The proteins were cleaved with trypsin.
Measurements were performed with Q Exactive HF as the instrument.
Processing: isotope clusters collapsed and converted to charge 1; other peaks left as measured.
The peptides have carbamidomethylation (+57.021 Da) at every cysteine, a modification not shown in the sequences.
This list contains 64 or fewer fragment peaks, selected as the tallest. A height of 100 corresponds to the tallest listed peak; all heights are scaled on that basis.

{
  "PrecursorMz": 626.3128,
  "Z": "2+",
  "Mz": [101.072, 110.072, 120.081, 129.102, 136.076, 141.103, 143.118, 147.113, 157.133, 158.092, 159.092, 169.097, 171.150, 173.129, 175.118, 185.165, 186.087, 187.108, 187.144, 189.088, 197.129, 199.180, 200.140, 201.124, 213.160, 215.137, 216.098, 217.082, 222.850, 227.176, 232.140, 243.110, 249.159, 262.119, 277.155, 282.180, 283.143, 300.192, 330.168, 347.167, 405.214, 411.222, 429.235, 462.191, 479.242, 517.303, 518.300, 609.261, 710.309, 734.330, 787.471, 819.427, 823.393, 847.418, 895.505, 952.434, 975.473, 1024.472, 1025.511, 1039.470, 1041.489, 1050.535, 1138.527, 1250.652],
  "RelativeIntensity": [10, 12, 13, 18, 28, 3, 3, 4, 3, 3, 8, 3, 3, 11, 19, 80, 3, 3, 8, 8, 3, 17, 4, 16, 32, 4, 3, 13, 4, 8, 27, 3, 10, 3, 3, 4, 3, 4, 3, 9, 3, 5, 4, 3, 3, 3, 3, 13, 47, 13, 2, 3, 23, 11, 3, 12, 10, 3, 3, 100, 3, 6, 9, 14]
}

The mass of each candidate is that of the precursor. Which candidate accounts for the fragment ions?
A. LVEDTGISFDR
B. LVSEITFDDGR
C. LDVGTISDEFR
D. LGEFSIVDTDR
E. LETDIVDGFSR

Select B (LVSEITFDDGR). Compare the matched b and y ions: 4 for A, 13 for B, 2 for C, 2 for D and 2 for E.

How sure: very strong, 99%
Labelled peaks:
175.12 → y1
232.14 → y2
347.17 → y3
462.19 → y4
609.26 → y5
710.31 → y6
823.39 → y7
952.43 → y8
1039.47 → y9
1138.53 → y10
213.16 → b2
300.19 → b3
429.24 → b4
158.09 → y1-NH3
282.18 → b3-H2O
411.22 → b4-H2O
185.17 → a2
169.10 → internal VS-H2O
187.11 → internal VS
187.14 → internal IT-CO
189.09 → internal SE-CO
197.13 → internal IT-H2O
215.14 → internal IT
217.08 → internal SE
330.17 → internal SEI
120.08 → immonium F